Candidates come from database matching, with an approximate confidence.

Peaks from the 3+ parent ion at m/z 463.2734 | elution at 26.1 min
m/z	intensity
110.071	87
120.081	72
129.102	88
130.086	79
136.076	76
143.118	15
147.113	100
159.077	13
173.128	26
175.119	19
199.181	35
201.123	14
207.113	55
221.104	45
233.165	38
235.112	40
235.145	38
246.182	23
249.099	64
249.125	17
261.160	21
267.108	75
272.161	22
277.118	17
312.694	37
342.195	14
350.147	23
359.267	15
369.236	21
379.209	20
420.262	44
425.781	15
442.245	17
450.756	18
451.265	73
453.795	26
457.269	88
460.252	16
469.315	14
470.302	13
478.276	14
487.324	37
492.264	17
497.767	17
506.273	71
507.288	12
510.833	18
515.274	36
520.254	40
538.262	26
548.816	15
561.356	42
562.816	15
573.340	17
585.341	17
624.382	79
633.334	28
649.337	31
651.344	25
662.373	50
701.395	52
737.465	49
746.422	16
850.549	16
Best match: EHTGLLLHQLVK
Estimated probability: 99%
Other candidates: none close
Modified residues: none | Elemental formula: C63H106N18O17 | Calculated mass: 1386.7983 Da | Precursor error: +0.0 ppm | Matched intensity: 60% | Observed mass: 1386.798 Da | Order not shown by the fragments: G4-L5
Fragment ions:
110.071	87	H immonium
120.081	72	?
129.102	88	y1-H2O
130.086	79	y1-NH3
136.076	76	?
143.118	15	?
147.113	100	y1
159.077	13	internal TG
173.128	26	?
175.119	19	?
199.181	35	?
201.123	14	?
207.113	55	?
221.104	45	?
233.165	38	?
235.112	40	?
235.145	38	?
246.182	23	y2
249.099	64	b2-H2O
249.125	17	?
261.160	21	?
267.108	75	b2
272.161	22	internal TGL
277.118	17	?
312.694	37	y5 2+
342.195	14	?
350.147	23	b3-H2O
359.267	15	y3
369.236	21	y6 2+
379.209	20	internal LHQ
420.262	44	y11 3+
425.781	15	y7 2+
442.245	17	b8-H2O 2+
450.756	18	?
451.265	73	?
453.795	26	?
457.269	88	precursor-H2O 3+
460.252	16	?
469.315	14	y4-H2O
470.302	13	?
478.276	14	internal HQLV
487.324	37	y4
492.264	17	?
497.767	17	?
506.273	71	b9-H2O 2+
507.288	12	?
510.833	18	y9 2+
515.274	36	b9 2+
520.254	40	b5-H2O
538.262	26	b5
548.816	15	?
561.356	42	y10 2+
562.816	15	b10-H2O 2+
573.340	17	?
585.341	17	?
624.382	79	y5
633.334	28	b6-H2O
649.337	31	?
651.344	25	b6
662.373	50	?
701.395	52	?
737.465	49	y6
746.422	16	b7-H2O
850.549	16	y7

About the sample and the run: Organism: Scophthalmus maximus. Recorded for this sample: material: liver lipid droplets; time: 48 hours post-injection; treatment: PBS injection (control). Enzymatic digestion was performed using trypsin. The fragmentation method was HCD, and the measurements were made on Q Exactive HF.